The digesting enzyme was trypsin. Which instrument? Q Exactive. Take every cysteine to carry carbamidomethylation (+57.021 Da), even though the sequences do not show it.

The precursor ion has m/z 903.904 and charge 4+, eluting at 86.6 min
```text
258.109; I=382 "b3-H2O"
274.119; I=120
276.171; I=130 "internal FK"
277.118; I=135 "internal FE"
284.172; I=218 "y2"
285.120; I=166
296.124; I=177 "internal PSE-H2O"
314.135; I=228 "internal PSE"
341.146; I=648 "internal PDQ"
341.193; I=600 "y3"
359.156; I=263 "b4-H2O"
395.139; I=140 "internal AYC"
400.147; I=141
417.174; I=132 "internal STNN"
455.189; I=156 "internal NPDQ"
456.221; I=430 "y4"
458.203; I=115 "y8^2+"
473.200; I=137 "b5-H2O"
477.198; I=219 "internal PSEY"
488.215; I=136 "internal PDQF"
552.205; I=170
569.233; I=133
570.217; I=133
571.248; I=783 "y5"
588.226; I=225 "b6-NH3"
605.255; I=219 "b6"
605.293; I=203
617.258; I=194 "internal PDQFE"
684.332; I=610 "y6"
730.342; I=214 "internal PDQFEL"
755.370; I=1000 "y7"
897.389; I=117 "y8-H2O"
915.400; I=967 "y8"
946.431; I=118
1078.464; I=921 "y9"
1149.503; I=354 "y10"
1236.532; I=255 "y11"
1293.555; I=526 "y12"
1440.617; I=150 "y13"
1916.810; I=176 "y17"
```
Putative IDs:
- STSTNNPDQFELSFKPSEYFGSAYCAIDDGHK, 0.90
Calculated monoisotopic mass: 3611.5787 Da | Matched intensity: 90% | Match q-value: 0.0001 | Neutral mass: 3611.587 Da